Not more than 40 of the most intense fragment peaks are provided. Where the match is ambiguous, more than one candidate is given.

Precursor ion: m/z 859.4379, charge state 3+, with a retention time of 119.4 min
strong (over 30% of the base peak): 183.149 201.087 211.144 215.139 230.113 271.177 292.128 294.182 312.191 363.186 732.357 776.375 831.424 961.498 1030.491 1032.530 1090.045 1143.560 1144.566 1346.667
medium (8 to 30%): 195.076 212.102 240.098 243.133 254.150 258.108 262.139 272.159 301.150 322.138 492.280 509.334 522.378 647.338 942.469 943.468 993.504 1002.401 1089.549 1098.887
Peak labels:
  262.139 y2 +DK
  363.186 y3 +T
  647.338 y6 +NGL
  776.375 y7 +E
  961.498 y9 +GK
  1032.530 y10 +A
  1346.667 y12 +WQ
  272.159 b3 +VAT
  1143.560 y11-17
  1144.566 y20-17^2
  254.150 b3-18
  294.182 internal PLT-18
  301.150 internal ATQ
  312.191 internal PLT
  732.357 internal PLTYQE
Candidate: VATQPLTYQEVWQAGKENGLTDK - 90%
Precursor error: +0.0 ppm; Source protein: HTH HARE-type domain-containing protein (CT1399, Q8KCL6); Position in protein: 16-38; Organism: Chlorobaculum tepidum; Order not fixed by the main ion series: V1-T3, Q4-V11, W12-Q13, G15-K16, N18-L20, D22-K23

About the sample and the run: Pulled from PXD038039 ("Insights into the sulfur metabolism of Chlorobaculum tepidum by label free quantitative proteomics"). The sample originates from Chlorobaculum tepidum TLS. Experimental condition: material: whole cell lysate; time: 40 hours post incubation. Digestion of the proteins employed trypsin. How were the ions fragmented? By HCD.